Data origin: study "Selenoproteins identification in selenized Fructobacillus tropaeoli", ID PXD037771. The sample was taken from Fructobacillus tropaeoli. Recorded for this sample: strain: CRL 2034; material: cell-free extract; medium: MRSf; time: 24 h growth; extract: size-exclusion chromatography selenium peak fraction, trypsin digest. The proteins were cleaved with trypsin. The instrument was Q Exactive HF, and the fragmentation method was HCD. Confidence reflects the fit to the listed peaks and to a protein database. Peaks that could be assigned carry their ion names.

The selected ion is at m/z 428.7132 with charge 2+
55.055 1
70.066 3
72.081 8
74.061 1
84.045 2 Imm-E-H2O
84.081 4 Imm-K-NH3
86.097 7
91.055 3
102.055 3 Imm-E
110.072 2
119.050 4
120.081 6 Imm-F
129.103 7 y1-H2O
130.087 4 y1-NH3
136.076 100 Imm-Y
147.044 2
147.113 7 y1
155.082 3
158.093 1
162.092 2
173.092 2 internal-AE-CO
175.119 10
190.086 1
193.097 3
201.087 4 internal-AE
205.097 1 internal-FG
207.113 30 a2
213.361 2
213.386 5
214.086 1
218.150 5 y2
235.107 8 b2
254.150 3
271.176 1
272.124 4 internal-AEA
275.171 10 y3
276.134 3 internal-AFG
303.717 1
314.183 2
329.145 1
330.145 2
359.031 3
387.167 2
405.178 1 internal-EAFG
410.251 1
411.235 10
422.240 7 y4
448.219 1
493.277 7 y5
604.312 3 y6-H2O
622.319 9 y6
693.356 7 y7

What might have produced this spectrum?
#1 YAEAFGAK	almost certain

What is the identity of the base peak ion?
What appears at m/z 136.076 is Imm-Y, namely the immonium ion of tyrosine.

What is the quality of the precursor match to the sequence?
m/z calculated: 428.7136. Resulting error: -1.0 ppm.

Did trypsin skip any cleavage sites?
Count: 0.

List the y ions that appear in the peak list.
y1, y2, y3, y4, y5, y6 and y7.